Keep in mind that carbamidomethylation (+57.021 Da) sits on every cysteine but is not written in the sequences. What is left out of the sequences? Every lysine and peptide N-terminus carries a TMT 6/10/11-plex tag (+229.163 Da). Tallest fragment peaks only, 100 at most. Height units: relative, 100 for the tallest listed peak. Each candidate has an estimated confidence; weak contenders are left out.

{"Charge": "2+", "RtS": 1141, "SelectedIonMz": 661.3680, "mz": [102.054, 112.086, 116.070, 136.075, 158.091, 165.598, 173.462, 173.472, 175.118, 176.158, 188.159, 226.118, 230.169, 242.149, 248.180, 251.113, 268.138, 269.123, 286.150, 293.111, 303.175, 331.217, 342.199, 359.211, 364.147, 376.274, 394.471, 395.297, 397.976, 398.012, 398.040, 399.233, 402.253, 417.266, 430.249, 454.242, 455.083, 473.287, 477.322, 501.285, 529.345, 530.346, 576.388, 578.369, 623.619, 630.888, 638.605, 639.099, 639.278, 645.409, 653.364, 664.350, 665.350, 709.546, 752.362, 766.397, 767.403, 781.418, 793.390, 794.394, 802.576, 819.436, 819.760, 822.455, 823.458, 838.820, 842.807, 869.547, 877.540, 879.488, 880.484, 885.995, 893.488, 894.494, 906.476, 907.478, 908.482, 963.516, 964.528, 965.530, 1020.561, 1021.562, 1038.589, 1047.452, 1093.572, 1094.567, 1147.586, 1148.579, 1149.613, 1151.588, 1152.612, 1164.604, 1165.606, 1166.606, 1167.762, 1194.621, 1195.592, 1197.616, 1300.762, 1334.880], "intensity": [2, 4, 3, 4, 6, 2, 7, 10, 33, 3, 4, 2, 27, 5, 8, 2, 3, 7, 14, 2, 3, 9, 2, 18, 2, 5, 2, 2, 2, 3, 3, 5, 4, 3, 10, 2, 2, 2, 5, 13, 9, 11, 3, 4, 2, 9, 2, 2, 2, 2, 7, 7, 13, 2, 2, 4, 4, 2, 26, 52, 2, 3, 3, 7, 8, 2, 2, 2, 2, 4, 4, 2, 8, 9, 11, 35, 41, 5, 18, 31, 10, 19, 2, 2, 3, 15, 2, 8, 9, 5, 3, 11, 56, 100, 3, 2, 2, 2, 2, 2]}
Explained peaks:
mz,ion
175.118,y1 +R
303.175,y2 +Q
529.345,y4 +II
963.516,y8
359.211,b1 +E
430.249,b2 +A
501.285,b3 +A
664.350,b4 +Y
793.390,b5 +E
906.476,b6 +I
158.091,y1-17
286.150,y2-17
399.233,y3-17
331.217,a1
402.253,a2
473.287,a3
364.147,AYE internal
102.054,imm(E)
112.086,imm(R-17)
136.075,imm(Y)
230.169,tag ion
Leading candidate: EAAYEIIQR
P(correct): 0.99
PTMs: only the fixed ones | Monoisotopic mass: 1320.7241 Da | Measured neutral mass: 1320.721 Da | Order not fixed by the main ion series: none

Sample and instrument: Sample organism: Thermochaetoides thermophila. The proteins were cleaved with trypsin. Note that the data were acquired on Q Exactive Plus with HCD fragmentation.